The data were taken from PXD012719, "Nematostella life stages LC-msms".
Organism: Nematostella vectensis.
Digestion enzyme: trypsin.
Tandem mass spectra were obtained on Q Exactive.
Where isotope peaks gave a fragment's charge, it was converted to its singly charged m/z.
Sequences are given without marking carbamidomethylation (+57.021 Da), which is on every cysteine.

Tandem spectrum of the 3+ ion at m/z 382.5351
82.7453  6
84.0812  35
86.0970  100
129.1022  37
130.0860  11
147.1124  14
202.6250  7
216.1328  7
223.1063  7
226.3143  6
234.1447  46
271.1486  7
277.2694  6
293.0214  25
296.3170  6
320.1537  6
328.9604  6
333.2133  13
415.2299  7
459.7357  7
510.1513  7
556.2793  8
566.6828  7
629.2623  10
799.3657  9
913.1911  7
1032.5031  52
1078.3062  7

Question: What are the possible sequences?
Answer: LNRGDADAVSK
Confidence: 0.99

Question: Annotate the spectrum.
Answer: 147.1124 y1; 234.1447 y2; 333.2133 y3; 202.6250 y4++; 459.7357 y9++; 1032.5031 y10; 556.2793 b5; 129.1022 y1-H2O; 130.0860 y1-NH3; 216.1328 y2-H2O; 271.1486 int(NR); 84.0812 imm(K-NH3); 86.0970 imm(L/I)

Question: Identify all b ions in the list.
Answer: b5.

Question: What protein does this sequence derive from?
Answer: protein-ribulosamine 3-kinase (NEMVEDRAFT_v1g166358, A7S4K9), residues 128 to 138.

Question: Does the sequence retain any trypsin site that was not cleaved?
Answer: It contains 1, located after R3.